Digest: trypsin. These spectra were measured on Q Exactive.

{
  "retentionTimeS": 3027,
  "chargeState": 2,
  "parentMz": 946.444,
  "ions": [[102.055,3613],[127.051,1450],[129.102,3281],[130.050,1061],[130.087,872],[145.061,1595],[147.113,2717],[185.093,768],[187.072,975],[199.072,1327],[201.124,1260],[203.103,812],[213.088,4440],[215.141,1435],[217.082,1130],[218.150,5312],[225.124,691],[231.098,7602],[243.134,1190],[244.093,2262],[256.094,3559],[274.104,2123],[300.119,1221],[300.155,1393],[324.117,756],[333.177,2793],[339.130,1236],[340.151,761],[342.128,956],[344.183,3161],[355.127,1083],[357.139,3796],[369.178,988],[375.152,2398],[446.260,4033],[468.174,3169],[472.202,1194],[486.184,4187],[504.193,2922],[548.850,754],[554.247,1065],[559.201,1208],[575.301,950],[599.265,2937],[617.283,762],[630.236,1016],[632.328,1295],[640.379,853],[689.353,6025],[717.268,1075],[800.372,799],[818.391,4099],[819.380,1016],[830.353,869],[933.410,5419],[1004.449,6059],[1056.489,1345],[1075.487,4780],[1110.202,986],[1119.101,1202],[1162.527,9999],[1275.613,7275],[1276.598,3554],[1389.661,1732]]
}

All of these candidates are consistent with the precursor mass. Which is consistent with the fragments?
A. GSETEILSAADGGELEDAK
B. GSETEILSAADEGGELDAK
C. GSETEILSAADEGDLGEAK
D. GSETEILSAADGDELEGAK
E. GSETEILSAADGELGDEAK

Choice B (GSETEILSAADEGGELDAK).

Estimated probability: 0.99
Peak identities: 147.113 y1+; 218.150 y2+; 333.177 y3+; 446.260 y4+; 575.301 y5+; 632.328 y6+; 689.353 y7+; 818.391 y8+; 933.410 y9+; 1004.449 y10+; 1075.487 y11+; 1162.527 y12+; 1275.613 y13+; 145.061 b2+; 274.104 b3+; 375.152 b4+; 504.193 b5+; 617.283 b6+; 129.102 y1-H2O+; 130.087 y1-NH3+; 201.124 y2-NH3+; 800.372 y8-H2O+; 127.051 b2-H2O+; 256.094 b3-H2O+; 357.139 b4-H2O+; 486.184 b5-H2O+; 599.265 b6-H2O+; 1056.489 b11-H2O+; 187.072 internal-AD; 199.072 internal-SE-H2O; 203.103 internal-ET-CO; 213.088 internal-ET-H2O; 215.141 internal-EI-CO; 217.082 internal-SE; 225.124 internal-EI-H2O; 231.098 internal-ET; 243.134 internal-EI; 244.093 internal-EGG; 300.155 internal-GEL; 344.183 internal-TEI; 102.055 Imm-E